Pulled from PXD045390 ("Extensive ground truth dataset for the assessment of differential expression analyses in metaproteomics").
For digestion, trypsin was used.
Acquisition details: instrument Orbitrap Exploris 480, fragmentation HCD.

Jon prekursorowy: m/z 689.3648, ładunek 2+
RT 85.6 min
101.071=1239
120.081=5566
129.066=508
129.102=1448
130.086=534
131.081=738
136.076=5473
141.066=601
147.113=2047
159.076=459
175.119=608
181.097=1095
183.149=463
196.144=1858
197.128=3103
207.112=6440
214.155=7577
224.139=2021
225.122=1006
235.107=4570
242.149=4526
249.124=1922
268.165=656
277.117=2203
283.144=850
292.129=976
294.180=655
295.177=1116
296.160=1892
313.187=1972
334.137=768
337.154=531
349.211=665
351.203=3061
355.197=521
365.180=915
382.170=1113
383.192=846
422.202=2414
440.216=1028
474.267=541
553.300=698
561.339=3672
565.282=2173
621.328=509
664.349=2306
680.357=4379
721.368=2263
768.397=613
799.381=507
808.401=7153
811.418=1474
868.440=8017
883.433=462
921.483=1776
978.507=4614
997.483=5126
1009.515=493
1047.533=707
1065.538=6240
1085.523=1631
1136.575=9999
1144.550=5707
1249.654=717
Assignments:
y(1) +K: 147.113
y(2) +F: 294.180
y(3) +G: 351.203
y(5) +PI: 561.339
y(6) +C[+57.0215]: 721.368
y(7) +S: 808.401
y(8) +L: 921.483
y(9) +G: 978.507
y(10) +S: 1065.538
y(11) +A: 1136.575
y(12) +L: 1249.654
b(2) +QL: 242.149
b(3) +A: 313.187
y(1)-H2O: 129.102
y(1)-NH3: 130.086
y(10)-H2O: 1047.533
b(2)-H2O: 224.139
b(2)-NH3: 225.122
b(3)-H2O: 295.177
b(3)-NH3: 296.160
b(4)-NH3: 383.192
b(5)-NH3: 440.216
b(6)-NH3: 553.300
b(8)-H2O: 799.381
b(10)-H2O: 1009.515
a(1): 101.071
a(2): 214.155
precursor-H2O++: 680.357
internal AS-CO: 131.081
internal AS-H2O: 141.066
internal AS: 159.076
internal PIG: 268.165
imm(F): 120.081
ID: QLASGLSC[+57.0215]PIGFK (confidence 99%)
Modifications: carbamidomethylation on C8; Formula: C61H100N16O18S; Error: +2.0 ppm; Backbone bonds with an ion: 11 of 12; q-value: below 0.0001; Order not fixed by the main ion series: P9-I10
Probably co-isolated: AYFEGFVSETTK (2+), giving b(2) 235.107, y(5) 565.282, y(6) 664.349, y(7) 811.418, y(8) 868.440, y(9) 997.483, y(10) 1144.550